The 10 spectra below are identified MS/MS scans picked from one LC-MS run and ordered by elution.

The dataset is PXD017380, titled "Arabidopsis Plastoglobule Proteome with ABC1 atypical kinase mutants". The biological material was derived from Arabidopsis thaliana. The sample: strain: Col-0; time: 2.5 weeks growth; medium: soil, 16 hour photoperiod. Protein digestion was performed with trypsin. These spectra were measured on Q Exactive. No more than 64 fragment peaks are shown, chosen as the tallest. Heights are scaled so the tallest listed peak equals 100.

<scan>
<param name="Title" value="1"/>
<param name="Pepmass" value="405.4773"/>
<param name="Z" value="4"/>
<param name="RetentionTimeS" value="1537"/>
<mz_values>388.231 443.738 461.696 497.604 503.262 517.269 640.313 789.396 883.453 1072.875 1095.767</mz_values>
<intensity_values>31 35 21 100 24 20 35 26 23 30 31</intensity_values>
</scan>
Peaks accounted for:
y3: 388.231
y4: 503.262
y5: 640.313
y13^3+: 497.604
y7-NH3: 883.453
Rank 1: KPGVTHVFLHDVNR
Probability: 90%
Could also be: none close

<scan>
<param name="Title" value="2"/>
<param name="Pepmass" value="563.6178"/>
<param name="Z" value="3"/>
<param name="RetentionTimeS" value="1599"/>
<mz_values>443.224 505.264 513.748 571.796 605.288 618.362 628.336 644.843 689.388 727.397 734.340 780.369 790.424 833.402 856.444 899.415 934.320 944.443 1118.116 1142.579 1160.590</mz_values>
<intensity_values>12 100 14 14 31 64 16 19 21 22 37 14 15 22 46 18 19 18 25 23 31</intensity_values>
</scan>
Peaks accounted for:
y5: 605.288
y6: 734.340
y7: 833.402
b6: 628.336
b7: 727.397
b8: 856.444
y8-H2O: 944.443
Rank 1: KPETATVEVEDDSIR
Probability: 90%
Could also be: none close

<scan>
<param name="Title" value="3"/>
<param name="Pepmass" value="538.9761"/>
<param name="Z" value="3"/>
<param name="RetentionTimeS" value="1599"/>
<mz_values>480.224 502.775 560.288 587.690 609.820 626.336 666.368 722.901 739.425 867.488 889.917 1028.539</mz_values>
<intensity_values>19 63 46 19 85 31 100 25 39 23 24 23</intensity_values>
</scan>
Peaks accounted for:
y5: 626.336
y6: 739.425
y7: 867.488
y8^2+: 502.775
y9^2+: 560.288
y10^2+: 609.820
y11^2+: 666.368
y12^2+: 722.901
int VDHQ: 480.224
Rank 1: GLLLVDHQLAHDKR
Probability: 99%
Could also be: none close

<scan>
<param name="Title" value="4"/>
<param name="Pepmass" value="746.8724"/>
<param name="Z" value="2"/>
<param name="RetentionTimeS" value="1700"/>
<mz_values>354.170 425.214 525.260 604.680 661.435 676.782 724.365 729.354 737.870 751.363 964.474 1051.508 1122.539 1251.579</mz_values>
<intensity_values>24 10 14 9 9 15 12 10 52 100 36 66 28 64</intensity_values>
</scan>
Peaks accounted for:
y5: 525.260
y9: 964.474
y10: 1051.508
y11: 1122.539
y12: 1251.579
b7-H2O: 724.365
Rank 1: QLEASGRPESFSGK
Probability: 90%
Could also be: none close

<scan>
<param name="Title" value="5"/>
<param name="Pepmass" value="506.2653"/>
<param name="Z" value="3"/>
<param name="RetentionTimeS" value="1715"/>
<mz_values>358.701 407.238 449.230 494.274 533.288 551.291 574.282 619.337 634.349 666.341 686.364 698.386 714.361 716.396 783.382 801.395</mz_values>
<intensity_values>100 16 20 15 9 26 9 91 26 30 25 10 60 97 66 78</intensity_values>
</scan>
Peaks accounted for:
y4: 449.230
y6: 619.337
y7: 716.396
y7^2+: 358.701
b4: 407.238
b5: 494.274
b6: 551.291
b7: 714.361
b8: 801.395
y7-H2O: 698.386
b6-H2O: 533.288
b8-H2O: 783.382
a7: 686.364
Rank 1: GVHLSGYSPLGSQSK
Probability: 99%
Could also be: none close

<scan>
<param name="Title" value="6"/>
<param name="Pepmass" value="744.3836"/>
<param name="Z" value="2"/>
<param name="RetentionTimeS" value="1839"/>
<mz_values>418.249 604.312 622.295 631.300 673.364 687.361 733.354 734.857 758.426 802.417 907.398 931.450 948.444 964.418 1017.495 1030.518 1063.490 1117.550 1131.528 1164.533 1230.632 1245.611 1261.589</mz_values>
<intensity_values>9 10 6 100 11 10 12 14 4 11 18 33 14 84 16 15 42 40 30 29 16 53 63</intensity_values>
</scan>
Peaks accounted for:
y4: 418.249
y6: 604.312
y7: 733.354
y8: 907.398
y9: 964.418
y10: 1063.490
y11: 1164.533
y12: 1261.589
y12^2+: 631.300
y12-H2O^2+: 622.295
Rank 1: LLPTVGC[+71.0371]EADAATR
Probability: 90%
Could also be: none close

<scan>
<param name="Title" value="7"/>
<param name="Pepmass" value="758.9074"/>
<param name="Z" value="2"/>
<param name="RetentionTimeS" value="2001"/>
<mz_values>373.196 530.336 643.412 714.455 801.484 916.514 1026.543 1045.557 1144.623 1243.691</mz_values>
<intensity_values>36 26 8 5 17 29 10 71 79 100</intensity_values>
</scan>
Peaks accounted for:
y6: 530.336
y7: 643.412
y8: 714.455
y9: 801.484
y10: 916.514
y11: 1045.557
y12: 1144.623
y13: 1243.691
b3: 373.196
Rank 1: C[+71.0371]VVVEDSAIGLAAAK
Probability: 90%
Could also be: none close

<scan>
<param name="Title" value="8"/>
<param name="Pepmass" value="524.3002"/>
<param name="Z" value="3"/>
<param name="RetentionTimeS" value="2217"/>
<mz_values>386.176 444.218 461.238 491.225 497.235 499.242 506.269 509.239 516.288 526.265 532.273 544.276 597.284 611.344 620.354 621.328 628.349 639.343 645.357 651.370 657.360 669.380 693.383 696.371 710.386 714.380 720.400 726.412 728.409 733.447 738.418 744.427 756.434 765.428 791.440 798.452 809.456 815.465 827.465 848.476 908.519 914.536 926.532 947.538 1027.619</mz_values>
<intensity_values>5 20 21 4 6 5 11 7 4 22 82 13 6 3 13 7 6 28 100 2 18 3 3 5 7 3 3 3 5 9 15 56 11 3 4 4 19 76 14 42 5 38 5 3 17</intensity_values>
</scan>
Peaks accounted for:
y4: 461.238
y5: 532.273
y6: 645.357
y7: 744.427
y8: 815.465
y9: 914.536
y10: 1027.619
b6: 544.276
b7: 657.360
b8: 756.434
b9: 827.465
b10: 926.532
y7-H2O: 726.412
b6-H2O: 526.265
b7-H2O: 639.343
b8-H2O: 738.418
b9-H2O: 809.456
b10-H2O: 908.519
Rank 1: GTGQTVIVAVLAQGEK
Probability: 90%
Could also be: none close

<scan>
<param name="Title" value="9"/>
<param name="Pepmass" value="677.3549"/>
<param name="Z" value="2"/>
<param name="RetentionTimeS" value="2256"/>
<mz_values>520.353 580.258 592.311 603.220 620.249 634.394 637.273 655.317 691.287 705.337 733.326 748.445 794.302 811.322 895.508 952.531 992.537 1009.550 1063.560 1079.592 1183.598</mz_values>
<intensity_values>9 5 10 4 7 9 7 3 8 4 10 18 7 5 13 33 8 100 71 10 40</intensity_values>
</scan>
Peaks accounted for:
y4: 520.353
y5: 634.394
y6: 748.445
y7: 895.508
y8: 952.531
y9: 1009.550
y10: 1183.598
y10^2+: 592.311
y9-NH3: 992.537
Rank 1: GLC[+71.0371]GGFNNFIIK
Probability: 90%
Could also be: none close

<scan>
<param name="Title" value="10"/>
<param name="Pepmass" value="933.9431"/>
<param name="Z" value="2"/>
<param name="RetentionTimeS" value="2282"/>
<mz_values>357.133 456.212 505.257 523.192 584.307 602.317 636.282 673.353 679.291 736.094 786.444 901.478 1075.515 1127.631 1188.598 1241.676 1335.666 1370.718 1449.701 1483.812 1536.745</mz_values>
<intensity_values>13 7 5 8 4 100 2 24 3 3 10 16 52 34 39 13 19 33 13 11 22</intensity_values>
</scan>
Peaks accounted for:
y6: 602.317
y7: 673.353
y8: 786.444
y10: 1075.515
y11: 1188.598
y12: 1335.666
y13: 1449.701
y14: 1536.745
b6: 679.291
y6-H2O: 584.307
int PGSDV: 456.212
Rank 1: GVC[+71.0371]SNFLC[+71.0371]DLAPGSDVK
Probability: 90%
Could also be: none close